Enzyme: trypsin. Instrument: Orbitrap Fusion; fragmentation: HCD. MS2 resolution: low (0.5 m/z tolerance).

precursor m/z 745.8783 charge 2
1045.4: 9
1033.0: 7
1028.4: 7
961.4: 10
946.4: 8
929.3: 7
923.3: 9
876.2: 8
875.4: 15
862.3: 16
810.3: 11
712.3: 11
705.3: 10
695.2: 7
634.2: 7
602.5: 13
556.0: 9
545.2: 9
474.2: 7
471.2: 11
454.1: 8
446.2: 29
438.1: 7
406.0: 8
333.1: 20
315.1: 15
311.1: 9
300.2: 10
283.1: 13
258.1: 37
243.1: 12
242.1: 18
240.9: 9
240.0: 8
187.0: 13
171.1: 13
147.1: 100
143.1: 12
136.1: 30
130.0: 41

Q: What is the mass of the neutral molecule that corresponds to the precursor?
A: The neutral mass is 1489.742 Da, from (m/z − 1.00728) × 2.

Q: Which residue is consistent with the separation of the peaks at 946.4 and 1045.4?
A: That is a gap of 99.0, so it matches valine (V) (residue mass 99.1).

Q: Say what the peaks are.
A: 147.1 y1, 333.1 y3, 446.2 y4, 545.2 y5, 242.1 b2, 712.3 b6, 875.4 b7, 946.4 b8, 1045.4 b9, 258.1 y2-H2O, 315.1 y3-H2O, 695.2 b6-NH3, 929.3 b8-NH3, 1028.4 b9-NH3, 130.0 y1-NH3 or y2-NH3++, 136.1 imm Y, 876.2 b7 iso1

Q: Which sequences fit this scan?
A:
* LQLDNQYAVLGEQ (0.99)

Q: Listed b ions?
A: b2, b6, b7, b8 and b9.